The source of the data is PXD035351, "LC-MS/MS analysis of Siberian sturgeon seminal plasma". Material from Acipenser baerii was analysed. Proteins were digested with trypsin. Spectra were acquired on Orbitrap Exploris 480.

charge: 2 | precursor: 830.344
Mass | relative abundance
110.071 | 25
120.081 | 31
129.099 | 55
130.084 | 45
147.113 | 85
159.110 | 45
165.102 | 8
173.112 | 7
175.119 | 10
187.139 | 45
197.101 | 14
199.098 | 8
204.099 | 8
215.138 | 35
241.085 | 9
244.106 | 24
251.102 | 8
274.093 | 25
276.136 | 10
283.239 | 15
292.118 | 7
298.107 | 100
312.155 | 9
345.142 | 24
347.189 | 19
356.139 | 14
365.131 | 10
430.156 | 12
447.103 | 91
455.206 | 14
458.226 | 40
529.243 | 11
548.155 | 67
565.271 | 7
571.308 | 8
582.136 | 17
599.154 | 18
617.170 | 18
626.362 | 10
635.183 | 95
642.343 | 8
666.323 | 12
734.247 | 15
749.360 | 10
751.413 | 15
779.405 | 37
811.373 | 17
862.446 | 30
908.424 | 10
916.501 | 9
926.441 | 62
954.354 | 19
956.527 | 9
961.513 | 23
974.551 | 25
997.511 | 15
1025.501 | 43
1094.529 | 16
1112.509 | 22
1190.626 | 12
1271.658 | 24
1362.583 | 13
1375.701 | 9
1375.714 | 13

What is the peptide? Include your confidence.
ITDQIAHM(ox)VSTC(mmts)C(triox)K (fairly high)

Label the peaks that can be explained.
y1 147.113
y2 298.107
y3 447.103
y4 548.155
y5 635.183
y6 734.247
b2 215.138
b4 458.226
b5 571.308
b6 642.343
b7 779.405
b8 926.441
b9 1025.501
b12 1362.583
y1-NH3 130.084
y5-H2O 617.170
b3-H2O 312.155
b8-CH4SO 862.446
b8-H2O 908.424
b8-NH3^2 455.206
b9-CH4SO 961.513
b10-H2O 1094.529
a7 751.413
a9 997.511
internal-TDQ 345.142
internal-AHM(ox) 356.139
imm. H 110.071